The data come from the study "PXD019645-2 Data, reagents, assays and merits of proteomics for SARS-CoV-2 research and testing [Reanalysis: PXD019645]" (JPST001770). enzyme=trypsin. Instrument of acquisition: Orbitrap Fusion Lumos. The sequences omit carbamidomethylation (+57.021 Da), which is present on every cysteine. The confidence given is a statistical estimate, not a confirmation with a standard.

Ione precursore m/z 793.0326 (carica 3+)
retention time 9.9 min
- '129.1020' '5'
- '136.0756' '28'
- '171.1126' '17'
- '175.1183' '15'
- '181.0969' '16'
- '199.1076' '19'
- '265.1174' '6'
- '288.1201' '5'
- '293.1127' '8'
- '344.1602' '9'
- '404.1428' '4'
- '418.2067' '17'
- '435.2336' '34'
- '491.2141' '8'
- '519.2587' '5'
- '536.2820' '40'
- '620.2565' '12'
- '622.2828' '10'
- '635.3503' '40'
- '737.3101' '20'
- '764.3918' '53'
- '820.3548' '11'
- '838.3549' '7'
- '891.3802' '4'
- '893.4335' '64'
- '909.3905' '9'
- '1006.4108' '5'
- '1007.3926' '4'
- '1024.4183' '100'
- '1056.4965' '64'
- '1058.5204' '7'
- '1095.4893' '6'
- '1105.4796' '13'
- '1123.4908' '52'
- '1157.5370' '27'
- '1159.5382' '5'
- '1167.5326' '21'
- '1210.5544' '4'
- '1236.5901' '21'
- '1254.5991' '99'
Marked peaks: y1 at 175.1183 | y3 at 435.2336 | y4 at 536.2820 | y5 at 635.3503 | y6 at 764.3918 | y7 at 893.4335 | y8 at 1056.4965 | y9 at 1157.5370 | y10 at 1254.5991 | b5 at 622.2828 | b6 at 737.3101 | b7 at 838.3549 | b8 at 909.3905 | b9 at 1024.4183 | b10 at 1123.4908 | y3-NH3 at 418.2067 | y4-NH3 at 519.2587 | y10-H2O at 1236.5901 | b2-NH3 at 199.1076 | b8-H2O at 891.3802 | b9-H2O at 1006.4108 | b9-NH3 at 1007.3926 | b10-H2O at 1105.4796 | a10 at 1095.4893 | int TY at 265.1174 | int DTA at 288.1201 | int YE at 293.1127 | int PTYE at 491.2141 | int PTYEE at 620.2565 | imm(Y) at 136.0756
Best match: KSDQYDTADVPTYEEVTPYR
How sure: 99%
Other contenders: n/a
Chemical formula: C104H153N25O39; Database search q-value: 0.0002; Observed mass: 2376.076 Da; Order taken from the database: K1-Y5, P18-Y19